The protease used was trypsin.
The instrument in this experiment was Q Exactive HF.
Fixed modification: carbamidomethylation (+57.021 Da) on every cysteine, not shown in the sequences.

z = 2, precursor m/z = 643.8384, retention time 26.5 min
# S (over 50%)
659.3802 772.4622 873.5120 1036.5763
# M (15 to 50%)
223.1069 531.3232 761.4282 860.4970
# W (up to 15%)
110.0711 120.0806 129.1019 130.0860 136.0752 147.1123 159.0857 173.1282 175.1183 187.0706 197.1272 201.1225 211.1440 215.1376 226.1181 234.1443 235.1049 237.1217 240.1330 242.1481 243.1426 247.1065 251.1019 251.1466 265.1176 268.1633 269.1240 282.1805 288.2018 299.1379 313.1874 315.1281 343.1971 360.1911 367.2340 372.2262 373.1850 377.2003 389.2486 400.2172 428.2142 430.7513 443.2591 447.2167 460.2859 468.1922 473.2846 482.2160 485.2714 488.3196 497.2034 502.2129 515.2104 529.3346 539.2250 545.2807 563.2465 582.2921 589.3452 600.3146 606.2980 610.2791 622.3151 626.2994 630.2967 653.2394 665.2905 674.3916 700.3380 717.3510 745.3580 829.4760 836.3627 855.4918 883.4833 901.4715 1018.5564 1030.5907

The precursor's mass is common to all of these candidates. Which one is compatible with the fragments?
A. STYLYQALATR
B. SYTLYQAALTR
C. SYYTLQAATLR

Selected: C, SYYTLQAATLR. Matching b and y ions: 5 for A, 8 for B and 11 for C.

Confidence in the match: near certain, 99%
Annotation: y(8) = 873.5120 | y(9) = 1036.5763 | y(7) = 772.4622 | y(6) = 659.3802 | y(5) = 531.3232 | a(2) = 223.1069 | y(9)-H2O = 1018.5564 | immonium Y = 136.0752 | y(4) = 460.2859 | b(2) = 251.1019 | y(3) = 389.2486 | y(1) = 175.1183 | b(4)-H2O = 497.2034 | b(5)-H2O = 610.2791 | int YT = 265.1176 | int YT-H2O = 247.1065 | b(4) = 515.2104 | int LQ = 242.1481 | int TL = 215.1376 | int YT-CO = 237.1217 | y(2) = 288.2018 | int TL-H2O = 197.1272 | y(3)-NH3 = 372.2262 | y(4)-NH3 = 443.2591 | int TLQ = 343.1971 | int LQA = 313.1874